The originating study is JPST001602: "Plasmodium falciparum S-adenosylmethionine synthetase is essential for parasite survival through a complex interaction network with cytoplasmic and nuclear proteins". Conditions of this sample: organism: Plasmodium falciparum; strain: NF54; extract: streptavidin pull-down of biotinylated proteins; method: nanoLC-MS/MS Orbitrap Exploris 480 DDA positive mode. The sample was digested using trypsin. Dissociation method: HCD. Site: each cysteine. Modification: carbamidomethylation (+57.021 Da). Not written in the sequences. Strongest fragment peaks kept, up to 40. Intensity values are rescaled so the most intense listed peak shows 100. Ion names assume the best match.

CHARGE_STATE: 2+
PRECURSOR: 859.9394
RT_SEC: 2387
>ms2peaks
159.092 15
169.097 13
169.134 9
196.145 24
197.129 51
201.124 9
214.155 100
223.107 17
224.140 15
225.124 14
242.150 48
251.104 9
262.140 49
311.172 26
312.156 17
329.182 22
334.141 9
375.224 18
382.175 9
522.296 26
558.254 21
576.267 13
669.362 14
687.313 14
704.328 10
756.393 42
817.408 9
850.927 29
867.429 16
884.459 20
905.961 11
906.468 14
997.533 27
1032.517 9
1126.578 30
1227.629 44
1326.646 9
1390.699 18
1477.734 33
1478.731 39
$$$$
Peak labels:
ion	m/z
y_2+	262.140
y_3+	375.224
y_4+	522.296
y_5+	669.362
y_6+	756.393
y_7+	884.459
y_8+	997.533
y_9+	1126.578
y_10+	1227.629
y_11+	1390.699
y_12+	1477.734
b_2+	242.150
b_3+	329.182
y_7-NH3+	867.429
b_2-H2O+	224.140
b_2-NH3+	225.124
b_3-H2O+	311.172
b_3-NH3+	312.156
b_5-NH3+	576.267
b_6-H2O+	704.328
b_7-H2O+	817.408
b_11-H2O+	1326.646
a_2+	214.155
parent-H2O++	850.927
int LS	201.124
int SY-CO	223.107
int SY	251.104
int SFF	382.175
y_12+ iso1	1478.731
What it could be:
1) QLSYTELQSFFIDK (confidence 99%)
Modifications: none; Calculated monoisotopic mass: 1717.8563 Da; Precursor error: +4.6 ppm; Share of listed intensity explained: 79%; Bond coverage: 11 of 13; Precursor neutral mass: 1717.864 Da